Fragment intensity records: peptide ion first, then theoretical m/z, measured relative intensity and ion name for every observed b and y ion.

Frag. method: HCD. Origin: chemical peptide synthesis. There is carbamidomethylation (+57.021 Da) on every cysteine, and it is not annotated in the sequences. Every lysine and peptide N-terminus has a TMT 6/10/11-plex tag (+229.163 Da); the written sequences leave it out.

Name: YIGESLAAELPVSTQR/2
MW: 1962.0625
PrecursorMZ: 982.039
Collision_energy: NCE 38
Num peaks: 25
175.1190 29 y1
303.1775 8 y2
393.2336 100 b1
404.2252 5 y3
491.2572 10 y4
506.3176 29 b2
563.3391 13 b3
590.3256 2 y5
687.3784 22 y6
692.3817 21 b4
779.4137 22 b5
800.4625 22 y7
892.4977 12 b6
929.5051 4 y8
963.5349 16 b7
1000.5422 8 y9
1034.5720 10 b8
1071.5793 10 y10
1163.6146 17 b9
1184.6633 4 y11
1271.6954 8 y12
1276.6986 6 b10
1400.7380 1 y13
1457.7594 11 y14
1570.8435 4 y15

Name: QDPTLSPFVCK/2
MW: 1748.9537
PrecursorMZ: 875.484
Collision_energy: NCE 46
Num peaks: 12
358.2288 44 b1
376.2757 16 y1
473.2557 100 b2
536.3064 26 y2
570.3085 6 b3
635.3748 9 y3
671.3562 14 b4
782.4432 3 y4
784.4402 5 b5
871.4723 4 b6
879.4960 10 y5
966.5280 3 y6

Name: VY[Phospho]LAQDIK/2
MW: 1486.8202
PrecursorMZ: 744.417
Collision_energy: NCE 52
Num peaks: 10
329.2386 100 b1
376.2757 39 y1
489.3598 25 y2
572.2683 46 b2
604.3867 6 y3
685.3524 12 b3
732.4453 1 y4
756.3895 4 b4
884.4481 2 b5
999.4750 3 b6

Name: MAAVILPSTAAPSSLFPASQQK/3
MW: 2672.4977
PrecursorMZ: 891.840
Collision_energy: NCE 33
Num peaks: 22
376.2757 12 y1
444.2610 25 y6^2
503.2849 5 b3
517.7952 12 y7^2
602.3533 16 b4
632.3929 6 y3
709.8957 13 y11^2
715.4374 45 b5
719.4249 11 y4
745.4142 2 y12^2
790.4620 6 y5
828.5215 100 b6
887.5148 100 y6
1012.6063 3 b8
1034.5833 29 y7
1113.6539 2 b9
1147.6672 5 y8
1184.6910 5 b10
1234.6993 3 y9
1255.7281 21 b11
1321.7313 3 y10
1418.7841 21 y11

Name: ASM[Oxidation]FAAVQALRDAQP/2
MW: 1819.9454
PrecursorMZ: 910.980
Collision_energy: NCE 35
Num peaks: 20
116.0706 9 y1
301.2073 100 b1
388.2393 64 b2
535.2748 9 b3
586.2944 18 y5
682.3431 18 b4
699.3784 18 y6
753.3802 18 b5
753.9005 27 b12^2
770.4155 27 y7
789.4190 9 b13^2
824.4174 45 b6
853.4483 55 b14^2
898.4741 36 y8
923.4858 18 b7
997.5425 36 y9
1051.5444 9 b8
1068.5796 45 y10
1139.6167 45 y11
1286.6852 45 y12

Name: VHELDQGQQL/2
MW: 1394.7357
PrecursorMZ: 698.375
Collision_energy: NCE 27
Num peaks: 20
132.1019 1 y1
260.1605 23 y2
329.2386 4 b1
388.2191 3 y3
412.2292 5 b5^2
445.2405 3 y4
466.2975 7 b2
476.2585 13 b6^2
504.7692 22 b7^2
568.7985 72 b8^2
573.2991 4 y5
595.3401 9 b3
632.8278 100 b9^2
688.3260 3 y6
708.4242 14 b4
823.4511 26 b5
951.5097 20 b6
1008.5312 17 b7
1067.5116 2 y9
1136.5897 32 b8

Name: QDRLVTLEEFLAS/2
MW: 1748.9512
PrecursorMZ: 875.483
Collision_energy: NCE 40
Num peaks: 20
106.0499 2 y1
177.0870 4 y2
358.2288 4 b1
471.7821 10 b6^2
473.2557 10 b2
528.3242 11 b7^2
592.8455 59 b8^2
629.3568 3 b3
657.3668 100 b9^2
730.9009 24 b10^2
742.4409 1 b4
787.4430 3 b11^2
822.9615 1 b12^2
841.5093 5 b5
942.5570 2 b6
1055.6411 2 b7
1184.6836 9 b8
1277.7100 1 y11
1313.7262 14 b9
1460.7947 2 b10

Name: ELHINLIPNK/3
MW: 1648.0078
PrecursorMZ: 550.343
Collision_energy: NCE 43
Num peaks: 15
294.1894 7 y3^2
305.1815 81 b3^2
359.2128 20 b1
361.7236 23 b4^2
376.2757 28 y1
418.7450 100 b5^2
472.2969 50 b2
475.2870 9 b6^2
490.3187 26 y2
587.3714 86 y3
609.3558 71 b3
700.4555 4 y4
722.4398 6 b4
836.4828 7 b5
949.5668 1 b6

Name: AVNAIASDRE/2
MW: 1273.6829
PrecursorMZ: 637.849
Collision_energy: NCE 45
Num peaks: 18
148.0604 4 y1
301.2073 86 b1
304.1616 100 y2
400.2757 31 b2
419.1885 5 y3
506.2205 6 y4
514.3187 64 b3
564.3221 3 b9^2
577.2576 9 y5
585.3558 82 b4
690.3417 5 y6
698.4398 19 b5
761.3788 6 y7
769.4769 7 b6
856.5090 1 b7
875.4218 8 y8
971.5359 6 b8
974.4902 6 y9